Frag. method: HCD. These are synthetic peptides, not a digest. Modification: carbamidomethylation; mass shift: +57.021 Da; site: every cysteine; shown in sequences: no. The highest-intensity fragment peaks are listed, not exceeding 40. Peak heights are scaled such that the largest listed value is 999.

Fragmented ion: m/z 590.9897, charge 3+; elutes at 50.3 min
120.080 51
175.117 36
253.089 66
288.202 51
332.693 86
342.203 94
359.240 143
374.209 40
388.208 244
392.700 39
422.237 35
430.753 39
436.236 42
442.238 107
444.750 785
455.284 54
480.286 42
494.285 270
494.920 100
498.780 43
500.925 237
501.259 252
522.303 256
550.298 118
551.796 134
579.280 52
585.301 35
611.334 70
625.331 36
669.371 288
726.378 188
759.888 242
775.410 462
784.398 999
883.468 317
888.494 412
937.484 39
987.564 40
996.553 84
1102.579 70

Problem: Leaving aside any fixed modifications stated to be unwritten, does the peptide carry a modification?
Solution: None to report.

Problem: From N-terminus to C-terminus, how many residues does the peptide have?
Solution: Peptide length = 15 residues.

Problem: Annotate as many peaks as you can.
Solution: 175.117 y1 +R; 288.202 y2 +L; 359.240 y3 +A; 522.303 y4 +Y; 669.371 y5 +F; 784.398 y6 +D; 392.700 y6++; 883.468 y7 +V; 442.238 y7++; 996.553 y8 +L; 498.780 y8++; 611.334 y10++ +PQ; 550.298 b5; 775.410 b7 +PQ; 388.208 b7++; 888.494 b8 +L; 444.750 b8++; 987.564 b9 +V; 494.285 b9++; 1102.579 b10 +D; 551.796 b10++; 625.331 b11++ +F; 436.236 b8-NH3++; 120.080 immonium F

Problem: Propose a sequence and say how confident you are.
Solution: ALHLDPQLVDFYALR - 0.99

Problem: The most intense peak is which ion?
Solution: The identity of the m/z 784.398 peak is y6: the last 6 residues (DFYALR), charge 1+.

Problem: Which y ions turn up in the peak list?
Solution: y1, y2, y3, y4, y5, y6, y7, y8 and y10.